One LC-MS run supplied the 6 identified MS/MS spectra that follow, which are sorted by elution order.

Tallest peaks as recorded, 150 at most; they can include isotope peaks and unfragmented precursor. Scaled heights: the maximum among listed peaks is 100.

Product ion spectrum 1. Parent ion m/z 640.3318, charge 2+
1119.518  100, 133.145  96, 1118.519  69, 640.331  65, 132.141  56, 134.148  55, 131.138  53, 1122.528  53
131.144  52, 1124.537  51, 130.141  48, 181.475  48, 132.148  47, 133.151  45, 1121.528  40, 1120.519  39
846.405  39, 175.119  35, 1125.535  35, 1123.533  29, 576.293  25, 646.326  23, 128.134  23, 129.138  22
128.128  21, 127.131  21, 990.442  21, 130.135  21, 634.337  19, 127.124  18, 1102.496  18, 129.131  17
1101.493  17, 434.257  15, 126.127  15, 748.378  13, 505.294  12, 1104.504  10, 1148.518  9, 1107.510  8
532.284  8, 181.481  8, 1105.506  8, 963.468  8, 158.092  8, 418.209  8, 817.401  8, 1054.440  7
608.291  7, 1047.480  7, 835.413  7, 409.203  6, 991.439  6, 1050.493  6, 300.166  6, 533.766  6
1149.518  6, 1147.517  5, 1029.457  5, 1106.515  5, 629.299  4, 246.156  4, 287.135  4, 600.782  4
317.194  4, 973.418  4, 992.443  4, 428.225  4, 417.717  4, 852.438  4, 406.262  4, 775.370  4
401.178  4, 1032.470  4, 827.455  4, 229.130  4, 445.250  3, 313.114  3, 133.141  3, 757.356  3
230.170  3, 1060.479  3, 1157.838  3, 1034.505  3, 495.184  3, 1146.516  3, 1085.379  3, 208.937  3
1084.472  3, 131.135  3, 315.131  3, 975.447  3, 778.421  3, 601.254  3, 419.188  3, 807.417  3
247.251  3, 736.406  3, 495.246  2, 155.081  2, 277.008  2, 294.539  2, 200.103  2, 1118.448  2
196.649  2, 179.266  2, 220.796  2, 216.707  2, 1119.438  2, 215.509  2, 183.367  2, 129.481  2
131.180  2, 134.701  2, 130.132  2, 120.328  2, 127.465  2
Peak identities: 175.12 (y1 +R), 246.16 (y2 +A), 317.19 (y3 +A), 445.25 (y4 +Q), 532.28 (y5 +S), 646.33 (y6 +N), 775.37 (y7 +E), 846.41 (y8 +A), 434.26 (b1 +(tmtpro)-E), 505.29 (b2 +A), 634.34 (b3 +E), 748.38 (b4 +N), 835.41 (b5 +S), 963.47 (b6 +Q), 1034.51 (b7 +A), 158.09 (y1-17), 229.13 (y2-17), 300.17 (y3-17), 428.23 (y4-17), 629.30 (y6-17), 757.36 (y7-18), 817.40 (b5-18), 406.26 (a1), 807.42 (a5), 640.33 (parent^2+), 287.14 (internal SQA), 315.13 (internal AEN), 401.18 (internal NSQA), 126.13 (reporter ion), 127.12 (reporter ion), 127.13 (reporter ion), 128.13 (reporter ion), 128.13 (reporter ion), 129.13 (reporter ion), 129.14 (reporter ion), 130.13 (reporter ion), 130.14 (reporter ion), 130.14 (reporter ion), 131.14 (reporter ion), 131.14 (reporter ion), 131.14 (reporter ion), 132.14 (reporter ion), 132.15 (reporter ion), 133.14 (reporter ion), 133.15 (reporter ion), 133.15 (reporter ion), 134.15 (reporter ion)
Peptide: (tmtpro)-EAENSQAAR [almost certain]
Elemental formula: C45[13C]7H87N15[15N]2O20; Precursor error: +0.1 ppm

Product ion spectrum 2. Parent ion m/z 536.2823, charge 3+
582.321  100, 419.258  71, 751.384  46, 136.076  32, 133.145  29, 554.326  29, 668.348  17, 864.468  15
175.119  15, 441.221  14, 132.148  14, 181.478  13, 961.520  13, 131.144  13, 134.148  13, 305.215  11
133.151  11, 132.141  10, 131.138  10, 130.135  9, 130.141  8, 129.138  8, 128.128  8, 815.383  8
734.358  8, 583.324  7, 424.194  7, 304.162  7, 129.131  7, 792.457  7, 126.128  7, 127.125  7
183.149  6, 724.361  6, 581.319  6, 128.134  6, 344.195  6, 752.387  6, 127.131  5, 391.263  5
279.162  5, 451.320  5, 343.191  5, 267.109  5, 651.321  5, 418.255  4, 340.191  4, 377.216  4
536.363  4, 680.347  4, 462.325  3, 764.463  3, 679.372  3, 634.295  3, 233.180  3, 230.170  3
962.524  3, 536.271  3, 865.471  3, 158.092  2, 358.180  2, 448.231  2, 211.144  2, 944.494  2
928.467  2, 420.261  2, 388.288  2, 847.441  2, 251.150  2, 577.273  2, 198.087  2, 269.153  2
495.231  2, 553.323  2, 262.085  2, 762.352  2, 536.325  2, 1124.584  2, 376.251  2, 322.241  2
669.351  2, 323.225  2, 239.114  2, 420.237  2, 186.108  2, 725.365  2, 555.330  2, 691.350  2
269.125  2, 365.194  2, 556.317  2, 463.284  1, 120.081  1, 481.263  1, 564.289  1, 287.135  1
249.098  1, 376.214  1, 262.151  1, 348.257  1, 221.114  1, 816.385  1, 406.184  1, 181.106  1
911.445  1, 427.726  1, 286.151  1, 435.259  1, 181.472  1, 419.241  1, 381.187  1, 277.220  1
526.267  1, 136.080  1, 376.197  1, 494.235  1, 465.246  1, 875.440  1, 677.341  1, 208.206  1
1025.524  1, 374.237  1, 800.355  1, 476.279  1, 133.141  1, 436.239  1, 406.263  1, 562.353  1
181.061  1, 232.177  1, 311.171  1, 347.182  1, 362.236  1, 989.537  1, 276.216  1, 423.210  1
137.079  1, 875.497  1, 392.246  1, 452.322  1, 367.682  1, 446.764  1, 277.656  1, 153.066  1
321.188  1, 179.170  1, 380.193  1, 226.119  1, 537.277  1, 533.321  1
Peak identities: 175.12 (y1 +R), 304.16 (y2 +E), 441.22 (y3 +H), 221.11 (y3^2+), 277.66 (y4^2+ +L), 668.35 (y5 +N), 815.38 (y6 +M(ox)), 928.47 (y7 +I), 1025.52 (y8 +P), 419.26 (b1 +(tmtpro)-N), 582.32 (b2 +Y), 679.37 (b3 +P), 792.46 (b4 +I), 158.09 (y1-17), 286.15 (y2-18), 287.14 (y2-17), 423.21 (y3-18), 424.19 (y3-17), 651.32 (y5-17), 751.38 (y6-64), 864.47 (y7-64), 911.45 (y7-17), 961.52 (y8-64), 1124.58 (y9-64), 875.50 (b5-64), 989.54 (b6-64), 391.26 (a1), 554.33 (a2), 764.46 (a4), 183.15 (internal PI-28), 211.14 (internal PI), 239.11 (internal HE-28), 249.10 (internal HE-18), 251.15 (internal LH), 262.09 (internal M(ox)N), 267.11 (internal HE), 358.18 (internal PIM(ox)), 365.19 (internal NLH), 380.19 (internal LHE), 494.24 (internal NLHE), 136.08 (immonium Y), 305.22 (intact tag), 126.13 (reporter ion), 127.13 (reporter ion), 127.13 (reporter ion), 128.13 (reporter ion), 128.13 (reporter ion), 129.13 (reporter ion), 129.14 (reporter ion), 130.14 (reporter ion), 130.14 (reporter ion), 131.14 (reporter ion), 131.14 (reporter ion), 132.14 (reporter ion), 132.15 (reporter ion), 133.14 (reporter ion), 133.15 (reporter ion), 133.15 (reporter ion), 134.15 (reporter ion), 137.08 (immonium Y 13C), 420.26 (b1 13C), 555.33 (a2 13C), 583.32 (b2 13C), 669.35 (y5 13C), 752.39 (y6-64 13C), 816.39 (y6 13C), 865.47 (y7-64 13C), 962.52 (y8-64 13C)
Peptide: (tmtpro)-NYPIM(ox)NLHER [almost certain]
Elemental formula: C64[13C]7H112N18[15N]2O20S; Precursor error: -0.5 ppm

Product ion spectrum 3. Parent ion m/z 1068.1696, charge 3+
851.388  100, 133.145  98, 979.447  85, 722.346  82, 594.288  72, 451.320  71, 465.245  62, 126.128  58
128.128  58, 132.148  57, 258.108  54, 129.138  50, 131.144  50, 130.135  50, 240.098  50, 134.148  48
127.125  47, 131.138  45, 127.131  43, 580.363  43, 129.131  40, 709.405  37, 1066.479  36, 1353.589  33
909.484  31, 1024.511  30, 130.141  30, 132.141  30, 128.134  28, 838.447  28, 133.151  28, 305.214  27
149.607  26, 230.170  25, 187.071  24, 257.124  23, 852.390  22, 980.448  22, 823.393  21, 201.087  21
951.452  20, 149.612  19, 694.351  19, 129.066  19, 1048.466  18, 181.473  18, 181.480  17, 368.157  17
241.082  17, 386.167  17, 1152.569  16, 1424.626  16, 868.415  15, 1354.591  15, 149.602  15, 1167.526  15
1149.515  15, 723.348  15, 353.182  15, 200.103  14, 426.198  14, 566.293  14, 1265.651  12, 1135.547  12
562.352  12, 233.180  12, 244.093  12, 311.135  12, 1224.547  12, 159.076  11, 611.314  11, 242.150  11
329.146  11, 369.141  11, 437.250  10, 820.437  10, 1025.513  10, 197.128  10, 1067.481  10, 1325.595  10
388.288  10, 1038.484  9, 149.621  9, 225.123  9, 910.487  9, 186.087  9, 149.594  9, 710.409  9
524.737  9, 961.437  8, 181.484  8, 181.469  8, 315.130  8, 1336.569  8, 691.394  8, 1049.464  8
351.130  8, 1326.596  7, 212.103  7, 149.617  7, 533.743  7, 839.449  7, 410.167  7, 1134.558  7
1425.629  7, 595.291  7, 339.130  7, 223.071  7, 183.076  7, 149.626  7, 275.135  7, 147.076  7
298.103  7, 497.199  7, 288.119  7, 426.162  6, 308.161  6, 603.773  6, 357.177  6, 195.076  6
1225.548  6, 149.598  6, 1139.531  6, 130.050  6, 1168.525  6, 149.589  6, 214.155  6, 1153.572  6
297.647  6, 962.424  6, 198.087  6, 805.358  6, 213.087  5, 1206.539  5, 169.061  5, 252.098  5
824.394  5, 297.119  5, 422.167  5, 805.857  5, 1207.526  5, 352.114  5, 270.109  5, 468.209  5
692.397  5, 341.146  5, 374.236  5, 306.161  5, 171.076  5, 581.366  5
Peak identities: 451.32 (y1 +K(tmtpro)), 580.36 (y2 +E), 709.41 (y3 +E), 838.45 (y4 +E), 909.48 (y5 +A), 1024.51 (y6 +D), 1152.57 (y7 +Q), 1265.65 (y8 +L), 465.25 (b1 +(tmtpro)-C(cam)), 594.29 (b2 +E), 722.35 (b3 +Q), 851.39 (b4 +E), 979.45 (b5 +Q), 1066.48 (b6 +S), 1167.53 (b7 +T), 1224.55 (b8 +G), 1353.59 (b9 +E), 1424.63 (b10 +A), 562.35 (y2-18), 691.39 (y3-18), 820.44 (y4-18), 1134.56 (y7-18), 1135.55 (y7-17), 961.44 (b5-18), 962.42 (b5-17), 1048.47 (b6-18), 1149.52 (b7-18), 1206.54 (b8-18), 1207.53 (b8-17), 1336.57 (b9-17), 437.25 (a1), 566.29 (a2), 694.35 (a3), 823.39 (a4), 951.45 (a5), 1038.48 (a6), 1139.53 (a7), 1325.60 (a9), 129.07 (internal GA), 159.08 (internal TG), 169.06 (internal GE-18), 183.08 (internal EA-18), 186.09 (internal QG), 187.07 (internal GE), 200.10 (internal AQ), 201.09 (internal EA), 214.16 (internal QL-28), 240.10 (internal EQ-18), 242.15 (internal QL), 244.09 (internal QD), 257.12 (internal AQG), 258.11 (internal EQ), 270.11 (internal TGE-18), 288.12 (internal TGE), 311.14 (internal EAQ-18), 315.13 (internal QDA), 329.15 (internal EAQ), 357.18 (internal LQD), 368.16 (internal QEQ-18), 386.17 (internal QEQ), 305.21 (intact tag), 126.13 (reporter ion), 127.13 (reporter ion), 127.13 (reporter ion), 128.13 (reporter ion), 128.13 (reporter ion), 129.13 (reporter ion), 129.14 (reporter ion), 130.14 (reporter ion), 130.14 (reporter ion), 131.14 (reporter ion), 131.14 (reporter ion), 132.14 (reporter ion), 132.15 (reporter ion), 133.15 (reporter ion), 133.15 (reporter ion), 134.15 (reporter ion), 581.37 (y2 13C), 595.29 (b2 13C), 692.40 (y3-18 13C), 710.41 (y3 13C), 723.35 (b3 13C), 824.39 (a4 13C), 839.45 (y4 13C), 852.39 (b4 13C), 910.49 (y5 13C), 980.45 (b5 13C), 1025.51 (y6 13C), 1049.46 (b6-18 13C), 1067.48 (b6 13C), 1153.57 (y7 13C), 1168.53 (b7 13C), 1225.55 (b8 13C), 1326.60 (a9 13C), 1354.59 (b9 13C), 1425.63 (b10 13C)
Peptide: (tmtpro)-C(cam)EQEQSTGEAQGAEQLQDAEEEK(tmtpro) [almost certain]
Elemental formula: C117[13C]14H210N32[15N]4O54S; Precursor error: +0.1 ppm

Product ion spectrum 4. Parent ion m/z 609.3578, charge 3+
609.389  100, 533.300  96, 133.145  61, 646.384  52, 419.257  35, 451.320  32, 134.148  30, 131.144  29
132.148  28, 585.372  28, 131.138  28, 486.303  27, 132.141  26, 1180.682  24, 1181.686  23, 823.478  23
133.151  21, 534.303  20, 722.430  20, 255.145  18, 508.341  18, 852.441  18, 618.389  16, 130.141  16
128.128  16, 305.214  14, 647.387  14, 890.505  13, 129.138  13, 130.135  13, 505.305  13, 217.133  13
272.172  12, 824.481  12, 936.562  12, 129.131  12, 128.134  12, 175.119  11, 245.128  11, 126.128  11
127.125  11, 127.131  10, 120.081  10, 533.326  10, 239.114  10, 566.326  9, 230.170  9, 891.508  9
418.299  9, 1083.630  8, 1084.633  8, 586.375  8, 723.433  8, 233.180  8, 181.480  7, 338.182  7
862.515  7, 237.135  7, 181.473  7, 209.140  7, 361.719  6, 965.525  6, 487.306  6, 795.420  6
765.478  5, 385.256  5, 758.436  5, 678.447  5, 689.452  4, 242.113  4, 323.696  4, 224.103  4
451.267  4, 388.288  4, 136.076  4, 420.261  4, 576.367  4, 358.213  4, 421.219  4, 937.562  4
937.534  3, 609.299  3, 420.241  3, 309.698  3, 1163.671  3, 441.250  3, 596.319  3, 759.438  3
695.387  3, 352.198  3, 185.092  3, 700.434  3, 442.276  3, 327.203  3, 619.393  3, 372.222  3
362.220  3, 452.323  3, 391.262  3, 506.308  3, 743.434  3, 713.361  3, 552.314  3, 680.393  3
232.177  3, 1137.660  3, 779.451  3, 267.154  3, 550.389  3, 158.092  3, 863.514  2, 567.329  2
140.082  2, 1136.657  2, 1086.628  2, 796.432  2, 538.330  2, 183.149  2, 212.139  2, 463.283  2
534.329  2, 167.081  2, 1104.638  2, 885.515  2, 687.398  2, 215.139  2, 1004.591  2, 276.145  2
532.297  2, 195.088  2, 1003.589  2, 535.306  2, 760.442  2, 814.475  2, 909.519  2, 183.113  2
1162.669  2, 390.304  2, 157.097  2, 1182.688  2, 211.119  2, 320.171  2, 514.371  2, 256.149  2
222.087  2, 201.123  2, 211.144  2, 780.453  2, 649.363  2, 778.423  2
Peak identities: 175.12 (y1 +R), 272.17 (y2 +P), 385.26 (y3 +L), 486.30 (y4 +T), 585.37 (y5 +V), 722.43 (y6 +H), 361.72 (y6^2+), 823.48 (y7 +T), 936.56 (y8 +L), 1083.63 (y9 +F), 1180.68 (y10 +P), 419.26 (b1 +(tmtpro)-N), 533.30 (b2 +N), 646.38 (b3 +L), 743.43 (b4 +P), 890.51 (b5 +F), 1003.59 (b6 +L), 1104.64 (b7 +T), 158.09 (y1-17), 255.15 (y2-17), 1162.67 (y10-18), 1086.63 (b7-18), 391.26 (a1), 505.31 (a2), 618.39 (a3), 862.52 (a5), 183.11 (internal VT-18), 183.15 (internal LP-28), 201.12 (internal VT), 209.14 (internal HV-28), 211.12 (internal TH-28), 211.14 (internal LP), 215.14 (internal LT), 217.13 (internal PF-28), 237.14 (internal HV), 239.11 (internal TH), 245.13 (internal PF), 320.17 (internal THV-18), 338.18 (internal THV), 352.20 (internal LTH), 358.21 (internal LPF), 451.27 (internal LTHV), 596.32 (internal PFLTH), 695.39 (internal PFLTHV), 120.08 (immonium F), 305.21 (intact tag), 126.13 (reporter ion), 127.13 (reporter ion), 127.13 (reporter ion), 128.13 (reporter ion), 128.13 (reporter ion), 129.13 (reporter ion), 129.14 (reporter ion), 130.14 (reporter ion), 130.14 (reporter ion), 131.14 (reporter ion), 131.14 (reporter ion), 132.14 (reporter ion), 132.15 (reporter ion), 133.15 (reporter ion), 133.15 (reporter ion), 134.15 (reporter ion), 256.15 (y2-17 13C), 362.22 (y6^2+ 13C), 420.26 (b1 13C), 487.31 (y4 13C), 506.31 (a2 13C), 534.30 (b2 13C), 535.31 (b2 13C2), 586.38 (y5 13C), 619.39 (a3 13C), 647.39 (b3 13C), 723.43 (y6 13C), 824.48 (y7 13C), 863.51 (a5 13C), 891.51 (b5 13C), 937.56 (y8 13C), 1004.59 (b6 13C), 1084.63 (y9 13C), 1181.69 (y10 13C), 1182.69 (y10 13C2)
Peptide: (tmtpro)-NNLPFLTHVTLPR [almost certain]
Elemental formula: C78[13C]7H137N21[15N]2O21; Precursor error: -1.1 ppm

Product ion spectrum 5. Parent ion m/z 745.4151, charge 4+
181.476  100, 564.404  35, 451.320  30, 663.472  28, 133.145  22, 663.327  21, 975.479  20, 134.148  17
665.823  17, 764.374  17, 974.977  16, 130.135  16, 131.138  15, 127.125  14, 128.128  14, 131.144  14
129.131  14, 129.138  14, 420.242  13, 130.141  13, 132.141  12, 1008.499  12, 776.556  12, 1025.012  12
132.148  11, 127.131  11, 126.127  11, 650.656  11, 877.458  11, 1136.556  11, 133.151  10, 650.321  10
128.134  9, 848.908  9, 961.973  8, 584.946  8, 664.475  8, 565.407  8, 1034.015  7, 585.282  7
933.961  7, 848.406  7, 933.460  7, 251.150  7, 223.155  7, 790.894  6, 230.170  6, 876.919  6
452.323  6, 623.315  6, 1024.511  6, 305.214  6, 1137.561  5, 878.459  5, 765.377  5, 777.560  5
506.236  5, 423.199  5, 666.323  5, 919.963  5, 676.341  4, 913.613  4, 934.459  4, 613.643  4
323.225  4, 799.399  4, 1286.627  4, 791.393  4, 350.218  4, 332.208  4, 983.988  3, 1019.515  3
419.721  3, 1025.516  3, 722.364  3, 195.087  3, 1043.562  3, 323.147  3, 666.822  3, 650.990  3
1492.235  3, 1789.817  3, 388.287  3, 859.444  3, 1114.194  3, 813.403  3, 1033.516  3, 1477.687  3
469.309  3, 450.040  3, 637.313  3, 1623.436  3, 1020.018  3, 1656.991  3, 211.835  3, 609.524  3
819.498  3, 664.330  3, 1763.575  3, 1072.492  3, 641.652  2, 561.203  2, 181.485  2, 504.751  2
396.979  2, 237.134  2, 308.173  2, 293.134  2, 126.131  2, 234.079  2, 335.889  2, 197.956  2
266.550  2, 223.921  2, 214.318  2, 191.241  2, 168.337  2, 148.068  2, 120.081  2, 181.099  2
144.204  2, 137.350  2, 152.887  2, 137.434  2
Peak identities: 451.32 (y1 +K(tmtpro)), 564.40 (y2 +I), 663.47 (y3 +V), 776.56 (y4 +L), 913.61 (y5 +H), 305.21 (y5^3+), 420.24 (b1 +(tmtpro)-D), 663.33 (b3 +QD), 764.37 (b4 +T), 877.46 (b5 +L), 1008.50 (b6 +M), 1136.56 (b7 +Q), 637.31 (b8^2+ +H), 665.82 (b9^2+ +G), 722.36 (b10^2+ +I), 790.89 (b11^2+ +H), 848.41 (b12^2+ +D), 876.92 (b13^2+ +G), 584.95 (b13^3+), 933.46 (b14^2+ +L), 983.99 (b15^2+ +T), 1033.52 (b16^2+ +V), 859.44 (b5-18), 974.98 (b15-18^2+), 1024.51 (b16-18^2+), 1025.01 (b16-17^2+), 195.09 (internal HG), 223.16 (internal IH-28), 237.13 (internal VH), 251.15 (internal IH), 308.17 (internal HGI), 323.15 (internal QHG), 350.22 (internal VHL), 423.20 (internal GIHD), 126.13 (reporter ion), 126.13 (reporter ion), 127.13 (reporter ion), 127.13 (reporter ion), 128.13 (reporter ion), 128.13 (reporter ion), 129.13 (reporter ion), 129.14 (reporter ion), 130.14 (reporter ion), 130.14 (reporter ion), 131.14 (reporter ion), 131.14 (reporter ion), 132.14 (reporter ion), 132.15 (reporter ion), 133.15 (reporter ion), 133.15 (reporter ion), 134.15 (reporter ion), 452.32 (y1 13C), 565.41 (y2 13C), 585.28 (b13^3+ 13C), 664.33 (b3 13C), 664.48 (y3 13C), 666.32 (b9^2+ 13C), 666.82 (b9^2+ 13C2), 765.38 (b4 13C), 777.56 (y4 13C), 791.39 (b11^2+ 13C), 848.91 (b12^2+ 13C), 878.46 (b5 13C), 933.96 (b14^2+ 13C), 934.46 (b14^2+ 13C2), 975.48 (b15-18^2+ 13C), 1025.52 (b16-17^2+ 13C), 1137.56 (b7 13C)
Peptide: (tmtpro)-DQDTLMQHGIHDGLTVHLVIK(tmtpro) [almost certain]
Elemental formula: C119[13C]14H218N32[15N]4O38S; Precursor error: +0.3 ppm

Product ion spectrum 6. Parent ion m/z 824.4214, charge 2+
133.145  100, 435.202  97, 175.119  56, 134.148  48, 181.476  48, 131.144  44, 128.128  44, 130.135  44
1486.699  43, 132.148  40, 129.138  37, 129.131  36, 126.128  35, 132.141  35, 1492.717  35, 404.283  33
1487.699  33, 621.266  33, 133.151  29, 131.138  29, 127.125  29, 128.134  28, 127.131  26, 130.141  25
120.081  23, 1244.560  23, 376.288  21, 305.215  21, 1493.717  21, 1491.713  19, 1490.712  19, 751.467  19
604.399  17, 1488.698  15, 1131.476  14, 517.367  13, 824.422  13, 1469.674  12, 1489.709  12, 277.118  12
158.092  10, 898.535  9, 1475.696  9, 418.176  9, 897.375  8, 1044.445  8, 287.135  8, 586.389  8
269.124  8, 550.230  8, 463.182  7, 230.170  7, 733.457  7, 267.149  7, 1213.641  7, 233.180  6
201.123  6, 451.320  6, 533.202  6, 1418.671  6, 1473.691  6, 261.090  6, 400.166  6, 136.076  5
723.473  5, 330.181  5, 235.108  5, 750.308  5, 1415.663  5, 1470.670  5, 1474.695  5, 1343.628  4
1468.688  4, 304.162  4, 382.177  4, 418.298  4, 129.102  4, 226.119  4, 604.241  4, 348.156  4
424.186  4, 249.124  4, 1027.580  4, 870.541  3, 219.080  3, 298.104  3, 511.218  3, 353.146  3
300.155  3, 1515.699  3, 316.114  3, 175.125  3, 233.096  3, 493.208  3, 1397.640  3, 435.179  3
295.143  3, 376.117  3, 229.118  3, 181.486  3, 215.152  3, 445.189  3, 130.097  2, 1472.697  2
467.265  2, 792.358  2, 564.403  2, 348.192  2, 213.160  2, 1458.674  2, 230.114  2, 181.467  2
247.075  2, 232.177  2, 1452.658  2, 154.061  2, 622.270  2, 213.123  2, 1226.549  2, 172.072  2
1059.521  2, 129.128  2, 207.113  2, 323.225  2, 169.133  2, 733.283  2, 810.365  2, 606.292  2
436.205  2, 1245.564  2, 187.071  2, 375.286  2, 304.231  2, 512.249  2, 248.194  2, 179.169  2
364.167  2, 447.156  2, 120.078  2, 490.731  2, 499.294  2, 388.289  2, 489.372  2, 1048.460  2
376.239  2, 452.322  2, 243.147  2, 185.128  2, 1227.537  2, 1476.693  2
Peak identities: 175.12 (y1 +R), 304.16 (y2 +E), 435.20 (y3 +M), 550.23 (y4 +D), 621.27 (y5 +A), 750.31 (y6 +E), 897.38 (y7 +F), 1044.45 (y8 +F), 1131.48 (y9 +S), 1244.56 (y10 +L), 404.28 (b1 +(tmtpro)-V), 517.37 (b2 +L), 604.40 (b3 +S), 751.47 (b4 +F), 898.54 (b5 +F), 1027.58 (b6 +E), 1213.64 (b8 +AD), 158.09 (y1-17), 287.14 (y2-17), 418.18 (y3-17), 533.20 (y4-17), 604.24 (y5-17), 733.28 (y6-17), 1226.55 (y10-18), 1227.54 (y10-17), 586.39 (b3-18), 733.46 (b4-18), 376.29 (a1), 489.37 (a2), 723.47 (a4), 870.54 (a5), 824.42 (parent^2+), 187.07 (internal AD), 201.12 (internal LS), 207.11 (internal SF-28), 219.08 (internal DM-28), 233.10 (internal ME-28), 235.11 (internal SF), 247.08 (internal DM), 249.12 (internal FE-28), 261.09 (internal ME), 267.15 (internal FF-28), 277.12 (internal FE), 295.14 (internal FF), 298.10 (internal EAD-18), 316.11 (internal EAD), 330.18 (internal LSF-18), 348.16 (internal FEA), 348.19 (internal LSF), 364.17 (internal SFF-18), 376.12 (internal DME), 382.18 (internal SFF), 424.19 (internal FFE), 447.16 (internal EADM), 463.18 (internal FEAD), 511.22 (internal SFFE), 120.08 (immonium F), 305.22 (intact tag), 126.13 (reporter ion), 127.13 (reporter ion), 127.13 (reporter ion), 128.13 (reporter ion), 128.13 (reporter ion), 129.13 (reporter ion), 129.13 (reporter ion), 129.14 (reporter ion), 130.14 (reporter ion), 130.14 (reporter ion), 131.14 (reporter ion), 131.14 (reporter ion), 132.14 (reporter ion), 132.15 (reporter ion), 133.15 (reporter ion), 133.15 (reporter ion), 134.15 (reporter ion), 436.21 (y3 13C), 622.27 (y5 13C), 1245.56 (y10 13C)
Peptide: (tmtpro)-VLSFFEADMER [almost certain]
Elemental formula: C68[13C]7H115N15[15N]2O22S; Precursor error: -1.0 ppm

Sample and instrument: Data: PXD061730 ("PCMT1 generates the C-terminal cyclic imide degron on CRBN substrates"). The study covers Homo sapiens and Mus musculus. Recorded for this sample: run type: fraction series; material: hippocampus; tmt channels: wild type and Crbn knockout mice (4 each); fraction: 14. The proteins were cleaved with trypsin. Fragmentation was carried out by HCD, with Orbitrap Eclipse as the instrument.